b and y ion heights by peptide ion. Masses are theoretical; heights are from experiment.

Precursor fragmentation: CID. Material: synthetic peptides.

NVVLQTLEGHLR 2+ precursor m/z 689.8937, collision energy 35
214.119 10.3 <b2>
288.203 10.3 <y2>
313.187 45.1 <b3>
413.233 0.7 <y7^2>
425.262 16.8 <y3>
426.271 15.3 <b4>
477.262 4.2 <y8^2>
482.283 58.0 <y4>
533.804 25.0 <y9^2>
546.296 0.9 <b10^2>
554.330 10.1 <b5>
583.338 100.0 <y10^2>
602.838 2.2 <b11^2>
611.326 48.3 <y5>
632.872 77.1 <y11^2>
655.377 12.7 <b6>
724.410 34.9 <y6>
768.461 7.7 <b7>
825.458 71.3 <y7>
897.504 12.8 <b8>
953.516 71.2 <y8>
954.525 29.7 <b9>
1066.600 71.1 <y9>
1091.584 9.6 <b10>
1165.669 32.1 <y10>
1204.668 14.7 <b11>
1264.737 0.6 <y11>

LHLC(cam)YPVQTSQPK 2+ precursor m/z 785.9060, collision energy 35
244.166 7.4 <y2>
251.150 36.2 <b2>
364.234 35.2 <b3>
372.224 1.3 <y3>
394.219 0.8 <y7^2>
442.228 0.3 <b7^2>
442.745 0.3 <y8^2>
459.256 4.0 <y4>
506.258 1.5 <b8^2>
524.265 17.8 <b4>
524.277 17.8 <y9^2>
556.781 1.8 <b9^2>
560.304 10.3 <y5>
660.834 7.6 <y11^2>
664.327 1.7 <b11^2>
687.328 51.0 <b5>
688.362 30.1 <y6>
712.853 1.6 <b12^2>
729.364 44.1 <y12^2>
883.449 7.7 <b7>
884.484 100.0 <y8>
1011.508 9.2 <b8>
1047.547 46.3 <y9>
1112.556 3.9 <b9>
1199.588 3.4 <b10>
1207.578 64.0 <y10>
1320.662 92.7 <y11>
1327.646 21.3 <b11>
1424.699 0.2 <b12>

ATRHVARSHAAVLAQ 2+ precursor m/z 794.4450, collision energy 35
329.193 9.6 <b3>
331.198 2.4 <y3>
355.203 1.3 <y7^2>
396.733 1.2 <b7^2>
398.719 0.8 <y8^2>
430.266 0.7 <y4>
466.252 11.7 <b4>
501.303 3.1 <y5>
508.778 3.8 <b9^2>
544.297 11.5 <b10^2>
565.320 7.3 <b5>
579.816 14.1 <b11^2>
629.350 21.0 <b12^2>
630.352 6.8 <y12^2>
636.358 8.5 <b6>
685.892 59.4 <b13^2>
708.403 13.3 <y13^2>
709.399 11.2 <y7>
721.410 100.0 <b14^2>
758.926 2.0 <y14^2>
879.491 1.4 <b8>
952.532 2.4 <y9>
1023.569 2.8 <y10>
1087.587 0.9 <b10>
1122.638 5.4 <y11>
1257.692 1.0 <b12>
1259.697 24.6 <y12>
1415.798 1.3 <y13>

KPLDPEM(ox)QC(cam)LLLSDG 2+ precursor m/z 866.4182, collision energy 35
278.098 3.1 <y3>
339.239 6.0 <b3>
391.182 15.6 <y4>
414.202 1.0 <b7^2>
454.266 34.3 <b4>
478.231 1.0 <b8^2>
504.266 7.5 <y5>
551.319 5.6 <b5>
558.247 2.1 <b9^2>
614.789 6.4 <b10^2>
617.350 6.1 <y6>
671.331 46.9 <b11^2>
680.361 8.5 <b6>
727.873 96.1 <b12^2>
771.389 71.7 <b13^2>
777.381 8.1 <y7>
827.397 10.4 <b7>
828.902 100.0 <b14^2>
905.440 3.5 <y8>
955.455 9.3 <b8>
1052.475 3.7 <y9>
1115.486 7.9 <b9>
1181.518 0.5 <y10>
1228.570 27.5 <b10>
1278.570 23.7 <y11>
1341.654 49.6 <b11>
1393.597 4.5 <y12>
1454.738 9.9 <b12>
1506.682 1.9 <y13>
1541.770 0.2 <b13>
1603.734 0.3 <y14>

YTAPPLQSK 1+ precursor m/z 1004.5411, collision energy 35
336.155 0.1 <b3>
362.203 1.7 <y3>
433.208 0.3 <b4>
475.287 1.2 <y4>
530.261 0.2 <b5>
572.340 8.5 <y5>
643.345 2.9 <b6>
669.393 100.0 <y6>
740.430 22.0 <y7>
771.404 15.3 <b7>
841.478 1.7 <y8>
858.436 5.7 <b8>

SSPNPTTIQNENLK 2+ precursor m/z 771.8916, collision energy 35
260.197 0.2 <y2>
272.124 0.1 <b3>
374.240 0.8 <y3>
386.167 1.2 <b4>
480.261 0.1 <y8^2>
483.220 0.2 <b5>
503.282 0.7 <y4>
579.312 5.5 <y10^2>
584.267 0.6 <b6>
617.325 2.9 <y5>
636.333 0.7 <y11^2>
684.859 100.0 <y12^2>
685.315 100.0 <b7>
728.376 2.6 <y13^2>
745.384 9.9 <y6>
798.399 1.3 <b8>
858.468 5.8 <y7>
926.458 0.8 <b9>
959.516 3.6 <y8>
1040.501 0.3 <b10>
1060.563 1.3 <y9>
1157.616 20.6 <y10>
1169.543 0.5 <b11>
1271.659 1.3 <y11>
1283.586 0.4 <b12>
1368.712 0.4 <y12>
1396.670 0.7 <b13>

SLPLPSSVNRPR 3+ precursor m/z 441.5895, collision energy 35
175.119 2.1 <y1>
201.123 100.0 <b2>
271.662 0.7 <y4^2>
272.172 0.3 <y2>
298.176 2.0 <b3>
321.196 0.6 <y5^2>
408.228 1.7 <y7^2>
411.260 4.9 <b4>
428.273 4.1 <y3>
456.754 36.0 <y8^2>
508.313 1.3 <b5>
513.296 11.7 <y9^2>
526.298 0.3 <b10^2>
542.316 0.3 <y4>
574.825 1.7 <b11^2>
595.345 0.5 <b6>
618.365 0.1 <y11^2>
641.384 0.1 <y5>
682.377 0.3 <b7>
781.445 0.4 <b8>